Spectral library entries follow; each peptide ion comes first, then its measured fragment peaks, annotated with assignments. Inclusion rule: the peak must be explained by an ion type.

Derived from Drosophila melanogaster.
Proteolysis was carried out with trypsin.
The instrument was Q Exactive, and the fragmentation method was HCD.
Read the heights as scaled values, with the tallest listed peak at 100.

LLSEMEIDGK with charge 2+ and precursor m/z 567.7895
102.06	10	imm(E)
104.05	6	imm(M)
129.10	55	y_1-H2O
130.09	11	y_1-NH3
147.11	16	y_1
173.13	6	int LS-CO
183.11	3	int LS-H2O
186.12	5	y_2-H2O
187.11	9	y_2-NH3
189.09	10	int SE-CO
199.07	4	int SE-H2O
199.18	100	a_2
201.12	9	int LS
204.13	28	y_2
215.14	6	int EI-CO
217.08	19	int SE
225.12	3	int EI-H2O
227.17	26	b_2
229.12	4	int ID
233.09	3	int EM-CO
243.13	3	int EI
261.09	17	int EM
301.15	3	y_3-H2O
319.16	31	y_3
348.12	9	int SEM
374.17	4	int MEI
390.13	3	int EME
414.24	3	y_4-H2O
432.24	18	y_4
477.16	21	int SEME
489.20	5	int MEID
543.28	4	y_5-H2O
561.29	11	y_5
692.33	18	y_6
821.36	7	y_7
890.39	4	y_8-H2O
908.40	57	y_8
1021.49	9	y_9
Confidence in the match: 99%